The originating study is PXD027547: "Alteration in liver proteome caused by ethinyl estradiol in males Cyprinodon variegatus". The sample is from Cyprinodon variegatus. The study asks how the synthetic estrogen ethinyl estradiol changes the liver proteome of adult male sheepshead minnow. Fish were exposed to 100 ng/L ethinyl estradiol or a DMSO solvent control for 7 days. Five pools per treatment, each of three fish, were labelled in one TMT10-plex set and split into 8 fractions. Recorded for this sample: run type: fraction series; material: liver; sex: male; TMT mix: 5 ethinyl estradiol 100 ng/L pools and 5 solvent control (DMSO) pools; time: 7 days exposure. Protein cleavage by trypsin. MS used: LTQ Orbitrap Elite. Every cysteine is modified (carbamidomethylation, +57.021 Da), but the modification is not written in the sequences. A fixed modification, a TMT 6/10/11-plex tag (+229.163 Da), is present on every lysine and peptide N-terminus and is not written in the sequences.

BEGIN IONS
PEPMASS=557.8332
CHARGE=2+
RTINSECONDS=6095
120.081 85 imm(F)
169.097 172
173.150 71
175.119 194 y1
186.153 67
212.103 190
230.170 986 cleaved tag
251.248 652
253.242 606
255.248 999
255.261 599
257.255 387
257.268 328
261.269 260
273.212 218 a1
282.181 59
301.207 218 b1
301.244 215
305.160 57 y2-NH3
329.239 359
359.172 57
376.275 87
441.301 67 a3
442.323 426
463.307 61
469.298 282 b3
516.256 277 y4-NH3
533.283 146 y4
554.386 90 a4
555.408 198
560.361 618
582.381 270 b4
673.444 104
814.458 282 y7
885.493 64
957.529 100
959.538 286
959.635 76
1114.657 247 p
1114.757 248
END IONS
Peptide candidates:
- APALPNFR - 98%
Modified residues: only the fixed ones
Elemental formula: C49[13C]4H84N13[15N]O12
Calculated mass: 1113.6498 Da
Precursor error: +1.9 ppm
Bond coverage: 4 of 7
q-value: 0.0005
Protein's organism: Cyprinodon variegatus